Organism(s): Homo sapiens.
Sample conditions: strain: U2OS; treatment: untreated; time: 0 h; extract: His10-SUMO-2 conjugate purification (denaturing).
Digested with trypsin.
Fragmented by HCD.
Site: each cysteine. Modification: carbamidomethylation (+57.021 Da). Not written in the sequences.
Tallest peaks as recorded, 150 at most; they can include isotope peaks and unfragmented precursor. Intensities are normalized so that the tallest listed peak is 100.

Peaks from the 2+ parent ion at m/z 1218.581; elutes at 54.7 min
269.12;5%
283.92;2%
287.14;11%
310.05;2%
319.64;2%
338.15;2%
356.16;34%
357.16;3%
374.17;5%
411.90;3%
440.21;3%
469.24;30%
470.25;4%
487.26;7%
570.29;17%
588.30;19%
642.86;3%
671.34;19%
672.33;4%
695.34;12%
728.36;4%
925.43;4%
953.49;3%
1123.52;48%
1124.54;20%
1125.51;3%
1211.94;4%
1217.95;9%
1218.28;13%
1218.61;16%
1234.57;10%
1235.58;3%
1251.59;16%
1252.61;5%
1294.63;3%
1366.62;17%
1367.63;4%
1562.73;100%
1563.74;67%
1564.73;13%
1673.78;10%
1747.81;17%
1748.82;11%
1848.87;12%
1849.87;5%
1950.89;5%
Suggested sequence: (carb)-GSVSLTTGQPVDQPTTESCSTLK
Certainty: confident, 99%
PTMs: carbamylation on the N-terminus
Molecular formula: C99H166N28O41S
Share of listed intensity explained: 84%
Backbone bonds with an ion: 10 of 22
Protein: Zinc finger protein 644 (ZNF644, Q9H582)
Organism: Homo sapiens
Neutral mass: 2435.147 Da
Order taken from the database: G1-V3, L5-T6, G8-Q9, P10-V11, P14-T15, T16-E17, S18-K23
Labelled peaks: y14 at 1562.73, y14 13C at 1563.74, y10 at 1123.52, b4-H2O at 356.16, b5-H2O at 469.24, y10 13C at 1124.54, b7-H2O at 671.34, b6 at 588.30, y12 at 1366.62, y16 at 1747.81, b6-H2O at 570.29, y11 at 1251.59, y17 at 1848.87, y6 at 695.34, y16 13C at 1748.82, b3 at 287.14, y11-NH3 at 1234.57, y15-NH3 at 1673.78, b4 at 374.17, y11 13C at 1252.61, b3-H2O at 269.12, y17 13C at 1849.87, y8 at 925.43, b8-H2O at 728.36, b5-H2O 13C at 470.25, y12 13C at 1367.63, b4-H2O 13C at 357.16, y11-NH3 13C at 1235.58